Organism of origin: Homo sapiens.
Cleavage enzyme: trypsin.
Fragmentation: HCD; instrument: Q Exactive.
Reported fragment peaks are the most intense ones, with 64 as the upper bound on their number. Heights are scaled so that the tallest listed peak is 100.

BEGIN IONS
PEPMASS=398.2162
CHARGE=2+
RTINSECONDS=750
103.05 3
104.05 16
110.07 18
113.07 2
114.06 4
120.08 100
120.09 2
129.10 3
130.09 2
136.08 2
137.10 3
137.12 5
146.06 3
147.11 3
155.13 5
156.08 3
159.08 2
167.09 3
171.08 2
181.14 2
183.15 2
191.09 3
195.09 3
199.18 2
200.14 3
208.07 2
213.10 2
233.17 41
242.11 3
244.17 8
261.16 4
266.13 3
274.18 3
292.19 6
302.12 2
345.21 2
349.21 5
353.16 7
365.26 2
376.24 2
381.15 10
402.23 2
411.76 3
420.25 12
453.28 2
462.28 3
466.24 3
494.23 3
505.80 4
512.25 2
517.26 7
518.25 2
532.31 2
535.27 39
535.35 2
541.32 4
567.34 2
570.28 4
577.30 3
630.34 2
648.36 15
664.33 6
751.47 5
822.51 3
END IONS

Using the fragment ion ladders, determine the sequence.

Precursor record: m/z 398.2162 | charge 2+ | neutral mass 794.418 Da.

y series from the C-terminal end, starting value H2O + H+ (19.018):
y1 155.13: +136.11 = K(+8.01)
y2 292.19: +137.06 = H
y3 349.21: +57.02 = G
y4 420.25: +71.04 = A
y5 535.27: +115.02 = D
y6 648.36: +113.09 = L/I
From the last y ion to the intact peptide (MH+): 147.07 = F

Peptide match FLDAGHK(+8.01); calc. mass 794.417 Da. The ladders do not distinguish L from I.

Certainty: very strong
Labelled peaks: imm. H at 110.07; imm. F at 120.08; y1-18 at 137.12; y1 at 155.13; int(GH-28) at 167.09; int(GH) at 195.09; a2 at 233.17; b2 at 261.16; int(AGH) at 266.13; y2-18 at 274.18; y2 at 292.19; y3 at 349.21; int(DAGH) at 381.15; y4-18 at 402.23; y4 at 420.25; y5-18 at 517.26; y5-17 at 518.25; y5 at 535.27; y6 at 648.36